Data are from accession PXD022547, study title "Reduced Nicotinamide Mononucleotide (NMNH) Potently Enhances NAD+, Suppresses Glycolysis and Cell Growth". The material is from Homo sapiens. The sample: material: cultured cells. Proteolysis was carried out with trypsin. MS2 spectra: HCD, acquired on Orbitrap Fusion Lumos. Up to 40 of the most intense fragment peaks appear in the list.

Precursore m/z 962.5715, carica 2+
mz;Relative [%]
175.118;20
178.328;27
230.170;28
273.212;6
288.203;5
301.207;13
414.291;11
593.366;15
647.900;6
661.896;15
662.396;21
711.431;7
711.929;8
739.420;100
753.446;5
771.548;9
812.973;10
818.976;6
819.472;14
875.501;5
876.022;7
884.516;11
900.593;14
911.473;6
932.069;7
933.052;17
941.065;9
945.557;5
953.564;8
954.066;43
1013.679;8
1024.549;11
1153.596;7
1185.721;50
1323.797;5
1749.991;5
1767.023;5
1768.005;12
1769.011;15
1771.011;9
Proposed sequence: (+229.16)-AIK(+229.16)ELGDHVTNLR
Confidence: 99%
Modified residues: a TMT 6/10/11-plex tag on the N-terminus and a TMT 6/10/11-plex tag on K3 | Molecular formula: C79[13C]8H148N22[15N]2O24 | Intensity explained: 71% | Organism: Homo sapiens
Peak labels:
y1	175.118
intact tag	230.170
a1	273.212
y2	288.203
b1	301.207
b2	414.291
b7(2+)	593.366
b8(2+)	661.896
b8(2+) M+1	662.396
b9(2+)	711.431
b9(2+) M+1	711.929
y6	739.420
b10-NH3(2+)	753.446
b3	771.548
b11(2+)	818.976
b4	900.593
y8	911.473
parent-H2O(2+)	953.564
parent-NH3(2+)	954.066
b5	1013.679
y9	1024.549
y10	1153.596
b7	1185.721